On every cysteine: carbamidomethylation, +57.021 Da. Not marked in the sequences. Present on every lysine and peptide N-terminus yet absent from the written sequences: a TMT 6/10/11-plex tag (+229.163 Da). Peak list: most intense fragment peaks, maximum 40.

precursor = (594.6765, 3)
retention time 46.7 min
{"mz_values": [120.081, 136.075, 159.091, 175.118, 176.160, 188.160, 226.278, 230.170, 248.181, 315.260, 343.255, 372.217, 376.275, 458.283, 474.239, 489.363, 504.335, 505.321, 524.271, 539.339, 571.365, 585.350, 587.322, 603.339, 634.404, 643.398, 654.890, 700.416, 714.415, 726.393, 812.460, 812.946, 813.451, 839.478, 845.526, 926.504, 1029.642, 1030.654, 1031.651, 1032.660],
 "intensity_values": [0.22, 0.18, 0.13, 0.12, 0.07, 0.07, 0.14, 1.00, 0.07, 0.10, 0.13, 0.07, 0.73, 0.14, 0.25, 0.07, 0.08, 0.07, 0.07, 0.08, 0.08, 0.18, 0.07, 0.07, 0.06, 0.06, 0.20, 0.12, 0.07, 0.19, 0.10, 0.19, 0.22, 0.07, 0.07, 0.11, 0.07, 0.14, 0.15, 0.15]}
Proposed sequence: EDLRLPEGD(-18.01)LGK [strong, 85%]
Calculated mass: 1781.0089 Da
Precursor error: -0.7 ppm
Matched intensity: 47%
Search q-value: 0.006
Neutral mass: 1781.008 Da
Order taken from the database: E1-D2, P6-E7, D9-G11
Assignments: 376.275 -> y1; 643.398 -> y4; 700.416 -> y5; 926.504 -> y7; 654.890 -> y10++; 474.239 -> b2; 587.322 -> b3; 372.217 -> b4++; 726.393 -> b4-NH3; 839.478 -> b5-NH3; 230.170 -> intact tag

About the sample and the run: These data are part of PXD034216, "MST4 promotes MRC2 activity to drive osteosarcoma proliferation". Derived from Homo sapiens. Recorded for this sample: strain: SaOS-2; material: osteosarcoma cells; tmt mix: MST4 overexpression and empty vector control, three replicates each. enzyme=trypsin. Mass spectrometer Orbitrap Fusion, fragmentation HCD.